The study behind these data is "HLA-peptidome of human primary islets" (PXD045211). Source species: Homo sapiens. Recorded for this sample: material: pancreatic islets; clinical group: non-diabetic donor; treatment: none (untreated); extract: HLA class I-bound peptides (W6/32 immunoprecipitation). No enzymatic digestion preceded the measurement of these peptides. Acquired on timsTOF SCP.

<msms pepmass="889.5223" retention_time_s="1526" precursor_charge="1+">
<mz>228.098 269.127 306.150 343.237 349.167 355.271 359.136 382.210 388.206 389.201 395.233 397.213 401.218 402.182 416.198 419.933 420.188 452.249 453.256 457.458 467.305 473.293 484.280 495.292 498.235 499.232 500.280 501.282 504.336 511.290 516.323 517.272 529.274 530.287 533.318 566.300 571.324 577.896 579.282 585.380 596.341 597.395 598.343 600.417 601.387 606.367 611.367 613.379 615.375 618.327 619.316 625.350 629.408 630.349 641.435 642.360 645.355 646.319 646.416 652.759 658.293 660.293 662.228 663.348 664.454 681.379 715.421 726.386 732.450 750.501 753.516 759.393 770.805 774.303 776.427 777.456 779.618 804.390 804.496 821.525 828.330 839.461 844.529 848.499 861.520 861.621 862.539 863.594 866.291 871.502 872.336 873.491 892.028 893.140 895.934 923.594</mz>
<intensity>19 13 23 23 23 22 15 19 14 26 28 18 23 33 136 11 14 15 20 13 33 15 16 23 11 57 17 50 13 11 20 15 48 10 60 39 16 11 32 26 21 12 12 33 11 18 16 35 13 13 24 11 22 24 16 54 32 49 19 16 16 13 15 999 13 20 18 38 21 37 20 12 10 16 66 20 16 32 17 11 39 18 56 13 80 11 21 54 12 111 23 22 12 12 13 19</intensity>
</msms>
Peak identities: int PNG = 269.127 | int GFT = 306.150 | int LPNG = 382.210 | y3 = 395.233 | int PNGF = 416.198 | int NGFT = 420.188 | y4 = 452.249 | b5 = 495.292 | y5 = 566.300 | b6 = 642.360 | y6-17 = 646.319 | y6 = 663.348 | b7-17 = 726.386 | y7-17 = 759.393 | y7 = 776.427 | parent-18 = 871.502
Putative IDs:
- LLPNGFTK (almost certain)
Theoretical neutral mass: 888.5069 Da
Mass error: +9.1 ppm
Matched intensity: 48%
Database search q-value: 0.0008
Source protein: Box C/D snoRNA protein 1 (ZNHIT6, Q9NWK9)